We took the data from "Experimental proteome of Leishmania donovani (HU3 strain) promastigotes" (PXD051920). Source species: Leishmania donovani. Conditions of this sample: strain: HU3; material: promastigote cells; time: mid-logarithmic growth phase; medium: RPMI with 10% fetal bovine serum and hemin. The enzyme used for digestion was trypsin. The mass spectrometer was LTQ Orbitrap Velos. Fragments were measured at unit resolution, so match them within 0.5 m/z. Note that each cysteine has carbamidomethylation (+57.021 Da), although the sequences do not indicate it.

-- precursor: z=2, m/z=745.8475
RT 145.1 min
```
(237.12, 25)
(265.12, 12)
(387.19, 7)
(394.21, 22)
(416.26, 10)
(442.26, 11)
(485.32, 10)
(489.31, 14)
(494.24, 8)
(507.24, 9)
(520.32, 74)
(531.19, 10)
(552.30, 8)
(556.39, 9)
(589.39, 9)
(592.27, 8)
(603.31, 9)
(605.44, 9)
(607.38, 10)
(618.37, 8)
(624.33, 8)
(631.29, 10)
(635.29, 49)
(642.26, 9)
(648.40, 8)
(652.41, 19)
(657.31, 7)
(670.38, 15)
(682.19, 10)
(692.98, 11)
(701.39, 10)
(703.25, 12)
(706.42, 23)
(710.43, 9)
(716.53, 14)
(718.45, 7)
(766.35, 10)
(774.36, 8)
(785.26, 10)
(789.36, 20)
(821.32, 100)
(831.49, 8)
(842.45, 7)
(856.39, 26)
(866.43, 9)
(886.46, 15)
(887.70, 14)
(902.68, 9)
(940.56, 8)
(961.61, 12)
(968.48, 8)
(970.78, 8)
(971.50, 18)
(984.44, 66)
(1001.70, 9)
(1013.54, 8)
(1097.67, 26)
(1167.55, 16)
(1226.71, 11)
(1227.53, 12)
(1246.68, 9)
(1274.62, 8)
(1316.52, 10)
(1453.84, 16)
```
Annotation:
520.32,y4
635.29,y5
706.42,y6
821.32,y7
984.44,y8
1097.67,y9
1226.71,y10
265.12,b2
394.21,b3
507.24,b4
670.38,b5
785.26,b6
856.39,b7
971.50,b8
1316.52,b11
618.37,y5-NH3
489.31,b4-H2O
652.41,b5-H2O
237.12,a2
642.26,a5
Likeliest peptide: TYELYDADPFTR [0.99]
Mods: none | Monoisotopic mass: 1489.6725 Da | Precursor mass error: +5.3 ppm | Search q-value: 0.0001 | Observed mass: 1489.680 Da | Order taken from the database: T1-Y2, P9-T11